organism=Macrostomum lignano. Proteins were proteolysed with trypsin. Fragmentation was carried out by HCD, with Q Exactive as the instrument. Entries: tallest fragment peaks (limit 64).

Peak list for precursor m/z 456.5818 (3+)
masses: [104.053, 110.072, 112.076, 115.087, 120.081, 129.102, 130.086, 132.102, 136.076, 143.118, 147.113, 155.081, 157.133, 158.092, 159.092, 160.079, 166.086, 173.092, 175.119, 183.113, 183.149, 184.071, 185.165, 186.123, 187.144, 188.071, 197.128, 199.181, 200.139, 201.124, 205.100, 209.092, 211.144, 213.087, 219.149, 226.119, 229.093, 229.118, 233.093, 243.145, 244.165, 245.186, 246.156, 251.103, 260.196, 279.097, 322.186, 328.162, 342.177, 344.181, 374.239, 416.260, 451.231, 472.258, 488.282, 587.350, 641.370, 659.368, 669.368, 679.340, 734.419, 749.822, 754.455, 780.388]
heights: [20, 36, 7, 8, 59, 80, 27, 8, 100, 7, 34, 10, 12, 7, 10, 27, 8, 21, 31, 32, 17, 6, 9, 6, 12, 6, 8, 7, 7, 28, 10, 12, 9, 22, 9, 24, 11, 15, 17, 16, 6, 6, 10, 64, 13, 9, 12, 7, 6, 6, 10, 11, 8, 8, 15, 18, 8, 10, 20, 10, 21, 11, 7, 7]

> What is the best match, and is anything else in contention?
LDYNKFVNNIK (confidence 0.99)

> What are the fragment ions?
- 147.11: y1
- 260.20: y2
- 374.24: y3
- 488.28: y4
- 587.35: y5
- 734.42: y6
- 229.12: b2
- 129.10: y1-H2O
- 130.09: y1-NH3
- 201.12: a2
- 328.16: internal VNN
- 342.18: internal NNI
- 120.08: F immonium
- 136.08: Y immonium

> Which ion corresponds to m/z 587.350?
The signal at m/z 587.350 corresponds to y5, namely the last 5 residues (VNNIK), charge 1+.

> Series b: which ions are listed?
b2.

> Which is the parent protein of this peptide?
Myosin regulatory light chain ef-hand protein (A0A1I8H173), residues 149 to 159 (other genes whose proteins hold it: 2).

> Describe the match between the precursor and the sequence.
Theory gives m/z 456.5821; the error is then -0.7 ppm.